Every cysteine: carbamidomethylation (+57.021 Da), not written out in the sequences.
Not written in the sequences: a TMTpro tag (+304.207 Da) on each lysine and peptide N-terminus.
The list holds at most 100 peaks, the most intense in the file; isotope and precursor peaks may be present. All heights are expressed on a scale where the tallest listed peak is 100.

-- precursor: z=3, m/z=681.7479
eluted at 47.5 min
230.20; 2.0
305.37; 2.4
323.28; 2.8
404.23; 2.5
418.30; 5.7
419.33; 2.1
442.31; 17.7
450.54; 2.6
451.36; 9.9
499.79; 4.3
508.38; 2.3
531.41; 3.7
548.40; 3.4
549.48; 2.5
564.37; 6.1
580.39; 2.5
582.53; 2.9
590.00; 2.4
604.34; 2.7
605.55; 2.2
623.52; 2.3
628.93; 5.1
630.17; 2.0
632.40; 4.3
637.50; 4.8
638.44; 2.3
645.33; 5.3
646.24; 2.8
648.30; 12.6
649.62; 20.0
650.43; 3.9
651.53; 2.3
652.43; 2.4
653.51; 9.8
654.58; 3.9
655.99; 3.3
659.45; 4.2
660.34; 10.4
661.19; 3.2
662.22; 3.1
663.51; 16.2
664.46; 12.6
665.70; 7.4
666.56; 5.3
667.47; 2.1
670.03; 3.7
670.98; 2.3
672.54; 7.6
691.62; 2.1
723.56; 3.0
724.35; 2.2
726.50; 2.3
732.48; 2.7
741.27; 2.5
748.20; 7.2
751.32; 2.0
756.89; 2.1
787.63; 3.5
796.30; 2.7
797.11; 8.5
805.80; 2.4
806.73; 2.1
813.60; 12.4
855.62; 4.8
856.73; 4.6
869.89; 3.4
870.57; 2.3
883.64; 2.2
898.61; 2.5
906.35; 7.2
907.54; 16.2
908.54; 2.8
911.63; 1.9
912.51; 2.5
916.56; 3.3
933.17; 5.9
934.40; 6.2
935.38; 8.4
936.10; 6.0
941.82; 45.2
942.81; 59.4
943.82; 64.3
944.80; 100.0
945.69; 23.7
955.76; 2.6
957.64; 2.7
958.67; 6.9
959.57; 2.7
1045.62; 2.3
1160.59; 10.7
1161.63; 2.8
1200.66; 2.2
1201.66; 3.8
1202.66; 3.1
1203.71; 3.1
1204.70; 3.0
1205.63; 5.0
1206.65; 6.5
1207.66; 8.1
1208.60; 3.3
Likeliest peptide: LLQQEEDKK (90%)
Modified residues: only the fixed ones
Theoretical neutral mass: 2042.2193 Da
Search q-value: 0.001
Source protein: Cytoplasmic dynein 2 heavy chain 1 (DYNC2H1, Q8NCM8)
Species: Homo sapiens
Precursor neutral mass: 2042.222 Da
Order not shown by the fragments: none
Fragment annotation:
* 451.36 = y1 +K
* 883.64 = y2 +K
* 442.31 = y2^2
* 813.60 = y8^2
* 418.30 = b1 +L
* 531.41 = b2 +L
* 659.45 = b3 +Q
* 787.63 = b4 +Q
* 916.56 = b5 +E
* 1045.62 = b6 +E
* 1160.59 = b7 +D
* 797.11 = b8^2 +K
* 419.33 = b1 isotope
* 1161.63 = b7 isotope

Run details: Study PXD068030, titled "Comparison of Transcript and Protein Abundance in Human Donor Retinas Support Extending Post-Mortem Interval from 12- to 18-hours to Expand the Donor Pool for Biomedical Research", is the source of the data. Biological source: Homo sapiens. The sample: material: retina (macular punch inferior to fovea); mixed in multiplex: post-mortem interval 12 h and 18 h, 7 donors; fraction: high pH fraction 30% acetonitrile. Digest: trypsin. Instrument: Orbitrap Eclipse, CID. Low-resolution MS/MS; allow 0.5 m/z on fragment masses.